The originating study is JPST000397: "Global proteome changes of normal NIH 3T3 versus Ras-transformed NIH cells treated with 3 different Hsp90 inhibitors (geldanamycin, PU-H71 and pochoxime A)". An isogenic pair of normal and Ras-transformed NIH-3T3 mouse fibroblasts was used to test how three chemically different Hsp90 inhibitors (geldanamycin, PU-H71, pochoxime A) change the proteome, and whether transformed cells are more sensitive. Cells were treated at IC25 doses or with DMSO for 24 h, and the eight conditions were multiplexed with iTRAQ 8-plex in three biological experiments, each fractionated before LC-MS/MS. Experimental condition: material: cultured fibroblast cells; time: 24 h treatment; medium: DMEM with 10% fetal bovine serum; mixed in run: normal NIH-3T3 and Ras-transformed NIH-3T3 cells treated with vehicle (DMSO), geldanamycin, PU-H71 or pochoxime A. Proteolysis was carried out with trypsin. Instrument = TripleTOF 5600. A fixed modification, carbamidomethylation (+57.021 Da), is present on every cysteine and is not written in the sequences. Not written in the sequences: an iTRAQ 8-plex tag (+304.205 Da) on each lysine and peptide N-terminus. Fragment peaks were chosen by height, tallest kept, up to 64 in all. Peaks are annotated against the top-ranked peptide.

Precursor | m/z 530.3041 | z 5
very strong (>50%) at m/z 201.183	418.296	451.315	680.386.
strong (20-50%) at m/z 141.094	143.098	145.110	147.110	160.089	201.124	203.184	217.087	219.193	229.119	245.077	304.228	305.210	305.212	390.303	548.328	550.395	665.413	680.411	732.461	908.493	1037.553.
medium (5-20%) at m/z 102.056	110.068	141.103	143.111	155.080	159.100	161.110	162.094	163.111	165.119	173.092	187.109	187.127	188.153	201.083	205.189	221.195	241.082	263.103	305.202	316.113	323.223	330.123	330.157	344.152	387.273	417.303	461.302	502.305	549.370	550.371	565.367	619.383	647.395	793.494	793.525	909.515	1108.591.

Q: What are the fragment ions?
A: 451.315 -> y1 +K | 550.395 -> y2 +V | 665.413 -> y3 +D | 549.370 -> y4(2+) +K | 418.296 -> b1 +I | 565.367 -> b2 +F | 680.386 -> b3 +D | 908.493 -> b5 +ID | 1037.553 -> b6 +E | 1108.591 -> b7 +A | 647.395 -> y3-H2O | 390.303 -> a1 | 316.113 -> DEA internal | 732.461 -> AIKD internal | 102.056 -> immonium E | 305.212 -> cleaved tag

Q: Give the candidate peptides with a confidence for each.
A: IFDIDEAEEAIKDVK (99%)

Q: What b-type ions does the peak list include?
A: b1, b2, b3, b5, b6 and b7.

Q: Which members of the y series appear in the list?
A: y1, y2, y3 and y4.

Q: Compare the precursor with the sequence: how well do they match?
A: With a calculated m/z of 530.3050, the error comes to -1.6 ppm.